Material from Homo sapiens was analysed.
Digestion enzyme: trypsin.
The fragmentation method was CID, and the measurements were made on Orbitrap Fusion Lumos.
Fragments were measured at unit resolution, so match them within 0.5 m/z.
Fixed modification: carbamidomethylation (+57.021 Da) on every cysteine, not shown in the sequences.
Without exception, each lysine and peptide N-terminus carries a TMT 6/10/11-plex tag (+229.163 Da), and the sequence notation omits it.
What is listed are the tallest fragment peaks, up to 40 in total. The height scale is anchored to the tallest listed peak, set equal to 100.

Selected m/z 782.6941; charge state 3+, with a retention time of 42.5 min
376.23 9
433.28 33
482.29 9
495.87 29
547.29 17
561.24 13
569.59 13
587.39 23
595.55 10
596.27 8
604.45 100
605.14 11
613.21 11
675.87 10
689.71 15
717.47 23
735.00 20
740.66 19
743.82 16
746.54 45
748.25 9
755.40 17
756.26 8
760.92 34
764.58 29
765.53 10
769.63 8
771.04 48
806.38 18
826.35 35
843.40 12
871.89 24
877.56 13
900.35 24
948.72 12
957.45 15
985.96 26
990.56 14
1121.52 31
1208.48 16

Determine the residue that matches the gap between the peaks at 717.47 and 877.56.
Spacing 160.09 -> cysteine (C) with carbamidomethylation, residue mass 160.03.

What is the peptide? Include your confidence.
  QGENGQM(+15.99)MSCTCLGNGK | fairly confident
  QGENGQMM(+15.99)SCTCLGNGK | doubtful
The site of the modification is ambiguous.

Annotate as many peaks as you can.
y1 +K (376.23), y2 +G (433.28), y3 +N (547.29), y4 +G (604.45), y5 +L (717.47), y6 +C (877.56), y9^2 +SCT (613.21), b6 (843.40), b7 +M(+15.99) (990.56), b8 +M (1121.52), b9 +S (1208.48), b13^2 (871.89), b14^2 +G (900.35), y4-NH3 (587.39), b6-NH3 (826.35), b10-H2O^2 (675.87), b12-H2O^2 (806.38), b9^2 or y9-NH3^2 (605.14), b15^2 or y15-H2O^2 (957.45), b16^2 or y16-H2O^2 (985.96)

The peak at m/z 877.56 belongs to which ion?
The peak at m/z 877.56 comes from y6, that is, the last 6 residues (CLGNGK), charge 1+.

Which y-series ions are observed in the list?
y1, y2, y3, y4, y5, y6 and y9.

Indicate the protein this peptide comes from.
Fibronectin (FN1, P02751), residues 2358 to 2374.